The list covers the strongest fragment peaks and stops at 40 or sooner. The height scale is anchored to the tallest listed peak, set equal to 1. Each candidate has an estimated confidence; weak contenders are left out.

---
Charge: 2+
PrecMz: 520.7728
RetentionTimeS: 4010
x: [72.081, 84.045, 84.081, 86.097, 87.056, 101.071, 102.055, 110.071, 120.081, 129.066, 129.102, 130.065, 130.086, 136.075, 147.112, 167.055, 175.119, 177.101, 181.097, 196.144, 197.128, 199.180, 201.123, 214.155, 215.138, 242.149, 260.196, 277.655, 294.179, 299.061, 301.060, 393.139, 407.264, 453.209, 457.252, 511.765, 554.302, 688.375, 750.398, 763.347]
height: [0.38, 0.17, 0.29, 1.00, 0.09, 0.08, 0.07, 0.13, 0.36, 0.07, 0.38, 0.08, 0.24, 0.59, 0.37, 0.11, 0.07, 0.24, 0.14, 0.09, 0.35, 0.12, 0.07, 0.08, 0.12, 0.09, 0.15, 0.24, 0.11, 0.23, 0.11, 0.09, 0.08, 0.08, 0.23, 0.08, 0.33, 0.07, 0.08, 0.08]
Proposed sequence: QLNDYFLK (very high, 98%)
Molecular formula: C49H73N11O14 | Monoisotopic mass: 1039.5338 Da | Error: -2.7 ppm | Explained intensity: 56% | Cleavages seen: 4 of 7 | From protein: Small ribosomal subunit protein uS9m (MRPS9, P38120) | Precursor neutral mass: 1039.531 Da
Annotated peaks:
| m/z | ion |
|---|---|
| 84.045 | imm Q-NH3 |
| 84.081 | imm K-NH3 |
| 86.097 | imm L/I |
| 87.056 | imm N |
| 101.071 | a1 |
| 120.081 | imm F |
| 129.102 | y1-H2O |
| 130.086 | y1-NH3 |
| 136.075 | imm Y |
| 147.112 | y1 |
| 214.155 | a2 |
| 242.149 | b2 |
| 260.196 | y2 |
| 393.139 | internal-NDY |
| 407.264 | y3 |
| 453.209 | b4-H2O |
| 511.765 | parent-H2O^2 |
| 763.347 | b6-H2O |

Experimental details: Sampled organism(s): Saccharomyces cerevisiae. The proteins were cleaved with trypsin. The measurements used Q Exactive as the mass spectrometer and HCD for fragmentation.